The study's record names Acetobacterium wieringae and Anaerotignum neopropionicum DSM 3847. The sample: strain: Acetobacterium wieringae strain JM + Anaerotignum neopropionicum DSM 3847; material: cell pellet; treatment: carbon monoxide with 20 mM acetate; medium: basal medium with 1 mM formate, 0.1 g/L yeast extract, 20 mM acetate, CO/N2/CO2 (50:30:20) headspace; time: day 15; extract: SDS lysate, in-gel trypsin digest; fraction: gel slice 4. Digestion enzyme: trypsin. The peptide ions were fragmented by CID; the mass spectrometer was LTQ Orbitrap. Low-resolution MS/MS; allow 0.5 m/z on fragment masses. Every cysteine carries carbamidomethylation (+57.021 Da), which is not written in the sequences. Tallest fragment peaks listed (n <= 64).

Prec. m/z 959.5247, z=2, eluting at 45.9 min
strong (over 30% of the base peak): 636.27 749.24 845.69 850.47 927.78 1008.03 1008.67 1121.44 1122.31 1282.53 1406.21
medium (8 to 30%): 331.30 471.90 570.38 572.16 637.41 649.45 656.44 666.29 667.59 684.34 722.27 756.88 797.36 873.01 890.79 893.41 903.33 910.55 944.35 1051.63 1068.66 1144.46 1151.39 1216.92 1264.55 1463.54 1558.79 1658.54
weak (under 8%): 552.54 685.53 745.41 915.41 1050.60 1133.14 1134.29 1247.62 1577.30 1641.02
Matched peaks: {"y3": 331.30, "y6": 636.27, "y7": 749.24, "y8": 850.47, "y10": 1008.67, "y11": 1121.44, "y17^2": 845.69, "b6": 570.38, "b7": 684.34, "b8": 797.36, "b9": 910.55, "b11": 1068.66, "b13": 1282.53, "y16-H2O": 1558.79, "b7-H2O": 666.29, "b9-NH3": 893.41, "b11-H2O": 1050.60, "b11-NH3": 1051.63, "b13-H2O": 1264.55, "b17-H2O": 1641.02, "a7": 656.44, "y18^2 or y9-H2O": 903.33, "y6 iso1": 637.41, "b7 iso1": 685.53}
Best hit: IDIGNGNIISATISM[Oxidation]AAIK
Est. probability: 99%
Elemental formula: C82H144N22O28S
Calculated monoisotopic mass: 1917.0241 Da
Mass error: +5.6 ppm
Backbone bonds with an ion: 9 of 18
Source protein: Molybdenum-pterin-binding protein (mopII, A0A1F2PF22)
Location: 27-45
Observed mass: 1917.035 Da
Order not fixed by the main ion series: I1-D2, I3-G6, S10-A11, S14-A16, A17-K19